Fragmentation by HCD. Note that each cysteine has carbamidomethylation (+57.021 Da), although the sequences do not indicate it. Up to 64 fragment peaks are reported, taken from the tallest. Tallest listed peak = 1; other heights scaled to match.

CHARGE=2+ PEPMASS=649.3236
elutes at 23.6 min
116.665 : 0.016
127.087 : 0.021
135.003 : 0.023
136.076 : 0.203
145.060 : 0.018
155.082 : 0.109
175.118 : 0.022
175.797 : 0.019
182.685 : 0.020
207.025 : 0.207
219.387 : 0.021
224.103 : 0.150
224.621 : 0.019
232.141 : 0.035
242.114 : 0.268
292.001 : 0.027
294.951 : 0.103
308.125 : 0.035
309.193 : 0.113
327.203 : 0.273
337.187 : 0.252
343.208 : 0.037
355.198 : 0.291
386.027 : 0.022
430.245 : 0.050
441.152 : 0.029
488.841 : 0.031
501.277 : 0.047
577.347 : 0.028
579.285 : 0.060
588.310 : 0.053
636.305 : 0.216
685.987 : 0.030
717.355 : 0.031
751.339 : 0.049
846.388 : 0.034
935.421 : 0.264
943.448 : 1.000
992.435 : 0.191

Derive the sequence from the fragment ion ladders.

Precursor record: m/z 649.3236 | charge 2+ | neutral mass 1296.633 Da.

y series, C-terminal residue first, counted from water plus a proton (19.018):
y1 175.118: +156.100 = R
y3 343.208: +168.090 = a mass that would fit A + P
y4 430.245: +87.037 = S
y5 501.277: +71.032 = A
y6 588.310: +87.033 = S
y7 717.355: +129.045 = E
y8 846.388: +129.033 = E
y9 943.448: +97.060 = P
End of the y ladder to MH+: 354.19 = a stretch that the mass alone does not identify

The b ions, taken from the N-terminus, build up from a proton (1.007):
b2 155.082: +154.075 = a mass that would fit G + P
b3 242.114: +87.032 = S
b4 355.198: +113.084 = L/I

Reading, N- to C-terminus: <gap 154.075>SLPEESAS<gap 168.090>R (unresolved stretches are given as masses). Leu and Ile weigh the same, so both are written L.

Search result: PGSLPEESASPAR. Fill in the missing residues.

PG accounts for the 154.075 gap (calc. 154.074).
PA accounts for the 168.090 gap (calc. 168.090).
The whole peptide comes to 1296.631 Da, against 1296.633 measured.

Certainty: 0.99
Peak labels: a2 at 127.087, internal-GS at 145.060, b2 at 155.082, y1 at 175.118, b3-H2O at 224.103, b3 at 242.114, a4 at 327.203, b4-H2O at 337.187, y3 at 343.208, b4 at 355.198, y4 at 430.245, y5 at 501.277, y6 at 588.310, y7 at 717.355, y8 at 846.388, y9 at 943.448